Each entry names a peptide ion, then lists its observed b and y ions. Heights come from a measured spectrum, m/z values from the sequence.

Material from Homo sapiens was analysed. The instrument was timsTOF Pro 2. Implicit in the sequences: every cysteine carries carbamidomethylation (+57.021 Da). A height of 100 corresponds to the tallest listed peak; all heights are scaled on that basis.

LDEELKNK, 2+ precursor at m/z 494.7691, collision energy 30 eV
- 229.118	77 [b2]
- 358.161	100 [b3]
- 389.251	33 [y3]
- 487.203	46 [b4]
- 502.335	96 [y4]
- 631.377	81 [y5]
- 760.420	94 [y6]
- 842.425	14 [b7]

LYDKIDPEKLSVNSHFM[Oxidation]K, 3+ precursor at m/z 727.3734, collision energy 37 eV
- 277.155	53 [b2]
- 392.182	67 [b3]
- 441.217	35 [y3]
- 487.745	100 [b8++]
- 520.277	57 [b4]
- 539.771	81 [y9++]
- 551.793	40 [b9++]
- 608.335	35 [b10++]
- 633.361	28 [b5]
- 651.851	67 [b11++]
- 665.308	49 [y5]
- 716.866	85 [y12++]
- 748.388	27 [b6]
- 779.350	31 [y6]
- 878.419	29 [y7]
- 894.969	48 [y15++]
- 952.483	23 [y16++]
- 965.451	31 [y8]
- 1078.535	34 [y9]
- 1432.725	28 [y12]

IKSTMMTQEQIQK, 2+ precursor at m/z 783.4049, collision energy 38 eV
- 275.171	27 [y2]
- 329.218	61 [b3]
- 388.255	48 [y3]
- 516.314	65 [y4]
- 561.307	29 [b5]
- 692.347	12 [b6]
- 1005.503	79 [y8]
- 1324.624	100 [y11]

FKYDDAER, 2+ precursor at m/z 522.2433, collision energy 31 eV
- 276.171	23 [b2]
- 375.199	63 [y3]
- 439.234	31 [b3]
- 490.226	30 [y4]
- 605.253	8 [y5]
- 740.325	8 [b6]
- 768.316	100 [y6]
- 896.411	43 [y7]

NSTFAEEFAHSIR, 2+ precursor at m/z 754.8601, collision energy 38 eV
- 288.203	54 [y2]
- 303.130	43 [b3]
- 375.235	100 [y3]
- 450.198	23 [b4]
- 512.294	23 [y4]
- 521.235	44 [b5]
- 583.331	41 [y5]
- 730.399	95 [y6]
- 779.321	10 [b7]
- 859.442	36 [y7]
- 988.485	86 [y8]
- 1059.522	36 [y9]
- 1206.590	40 [y10]
- 1307.638	35 [y11]

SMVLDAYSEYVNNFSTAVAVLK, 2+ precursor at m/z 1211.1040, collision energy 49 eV
- 260.197	62 [y2]
- 359.265	41 [y3]
- 430.302	100 [y4]
- 617.296	53 [b6]
- 788.488	16 [y8]
- 996.434	16 [b9]
- 1163.642	50 [y11]
- 1262.710	16 [y12]
- 1425.774	63 [y13]

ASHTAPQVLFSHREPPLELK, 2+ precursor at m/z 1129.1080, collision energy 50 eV
- 296.135	77 [b3]
- 397.183	48 [b4]
- 693.331	41 [b7]
- 696.429	80 [y6]
- 1205.664	100 [y10]
- 1276.643	57 [b12]
- 1352.732	62 [y11]
- 1465.816	41 [y12]
- 1561.787	43 [b14]

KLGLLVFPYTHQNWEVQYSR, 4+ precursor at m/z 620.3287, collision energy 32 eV
- 425.214	100 [y3]
- 525.376	80 [b5]
- 553.273	57 [y4]
- 624.444	66 [b6]
- 652.341	56 [y5]
- 724.339	13 [y11++]
- 781.384	28 [y6]
- 1081.506	34 [y8]
- 1209.565	15 [y9]

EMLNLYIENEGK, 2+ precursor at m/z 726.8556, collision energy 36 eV
- 261.090	23 [b2]
- 333.177	15 [y3]
- 374.174	26 [b3]
- 447.220	33 [y4]
- 488.217	7 [b4]
- 576.262	43 [y5]
- 601.301	18 [b5]
- 689.346	83 [y6]
- 764.365	10 [b6]
- 852.410	100 [y7]
- 877.449	8 [b7]
- 965.494	53 [y8]
- 1006.491	4 [b8]
- 1079.537	25 [y9]
- 1192.621	39 [y10]
- 1323.661	8 [y11]

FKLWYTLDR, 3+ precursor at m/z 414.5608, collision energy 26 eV
- 389.255	37 [b3]
- 403.230	81 [y3]
- 504.278	59 [y4]
- 575.334	64 [b4]
- 667.341	100 [y5]
- 839.445	47 [b6]

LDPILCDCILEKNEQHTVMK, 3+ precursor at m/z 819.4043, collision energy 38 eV
- 326.171	92 [b3]
- 377.222	60 [y3]
- 478.269	14 [y4]
- 552.339	100 [b5]
- 615.328	66 [y5]
- 743.387	35 [y6]
- 815.408	27 [y13++]
- 872.921	26 [y14++]
- 952.937	86 [y15++]
- 986.472	26 [y8]
- 1009.479	94 [y16++]
- 1066.021	44 [y17++]
- 1114.547	34 [y18++]
- 1114.567	60 [y9]
- 1172.061	36 [y19++]
- 1243.610	13 [y10]
- 1629.809	19 [y13]

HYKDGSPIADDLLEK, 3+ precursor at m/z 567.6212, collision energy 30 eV
- 301.130	53 [b2]
- 301.140	55 [b5++]
- 389.239	47 [y3]
- 393.182	22 [b7++]
- 429.224	23 [b3]
- 449.725	46 [b8++]
- 485.243	47 [b9++]
- 502.324	71 [y4]
- 507.279	66 [y9++]
- 542.757	40 [b10++]
- 544.251	8 [b4]
- 550.795	33 [y10++]
- 600.270	49 [b11++]
- 601.273	22 [b5]
- 617.350	21 [y5]
- 656.812	33 [b12++]
- 688.305	16 [b6]
- 732.377	65 [y6]
- 803.415	100 [y7]
- 898.442	7 [b8]
- 916.499	51 [y8]
- 1013.551	9 [y9]

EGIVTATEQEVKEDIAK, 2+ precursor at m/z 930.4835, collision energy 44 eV
- 300.155	100 [b3]
- 331.234	78 [y3]
- 399.224	53 [b4]
- 446.261	47 [y4]
- 500.271	49 [b5]
- 571.309	81 [b6]
- 575.304	63 [y5]
- 672.356	57 [b7]
- 703.398	51 [y6]
- 802.467	51 [y7]
- 931.509	14 [y8]
- 1059.568	57 [y9]
- 1188.611	54 [y10]
- 1289.658	16 [y11]
- 1360.695	37 [y12]
- 1414.706	31 [b13]
- 1461.743	65 [y13]
- 1560.812	27 [y14]
- 1642.817	14 [b15]